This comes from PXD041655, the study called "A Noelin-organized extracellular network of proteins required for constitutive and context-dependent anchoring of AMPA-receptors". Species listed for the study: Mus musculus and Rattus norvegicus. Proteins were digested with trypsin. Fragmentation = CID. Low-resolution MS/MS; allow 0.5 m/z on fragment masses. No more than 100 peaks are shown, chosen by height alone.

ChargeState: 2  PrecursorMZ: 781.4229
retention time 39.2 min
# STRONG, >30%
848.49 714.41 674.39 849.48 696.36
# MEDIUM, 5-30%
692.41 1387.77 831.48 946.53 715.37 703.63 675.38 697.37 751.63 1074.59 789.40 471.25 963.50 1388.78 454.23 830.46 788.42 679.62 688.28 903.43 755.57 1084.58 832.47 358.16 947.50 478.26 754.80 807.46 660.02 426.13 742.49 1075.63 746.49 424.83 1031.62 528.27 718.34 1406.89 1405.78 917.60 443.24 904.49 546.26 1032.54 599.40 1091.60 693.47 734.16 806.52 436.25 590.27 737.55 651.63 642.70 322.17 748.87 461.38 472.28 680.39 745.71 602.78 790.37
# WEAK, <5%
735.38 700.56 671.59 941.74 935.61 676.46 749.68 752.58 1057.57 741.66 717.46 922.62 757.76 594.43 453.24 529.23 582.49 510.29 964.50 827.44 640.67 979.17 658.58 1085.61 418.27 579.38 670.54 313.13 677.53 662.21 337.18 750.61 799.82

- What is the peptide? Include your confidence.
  {"SVGNIKDIQEFRR": "secure, 99%"}

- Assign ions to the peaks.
  313.13 y2-H2O, 358.16 b4, 424.83 y6^2, 443.24 a5, 453.24 b5-H2O, 454.23 b5-NH3, 471.25 b5, 472.28 b5 iso1, 478.26 y3, 590.27 y4-NH3, 599.40 b6, 660.02 y10^2, 696.36 b7-H2O, 714.41 b7, 715.37 b7 iso1, 717.46 y5-H2O, 718.34 y5-NH3, 735.38 y5, 827.44 b8, 830.46 y6-H2O, 831.48 y6-NH3, 832.47 y6-NH3 iso1, 848.49 y6, 849.48 y6 iso1, 946.53 y7-NH3, 947.50 y7-NH3 iso1, 963.50 y7, 964.50 y7 iso1, 1074.59 y8-NH3, 1075.63 y8-NH3 iso1, 1084.58 b10, 1085.61 b10 iso1, 1091.60 y8, 1387.77 b12, 1388.78 b12 iso1

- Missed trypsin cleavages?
  2 in total, after K6 and R12.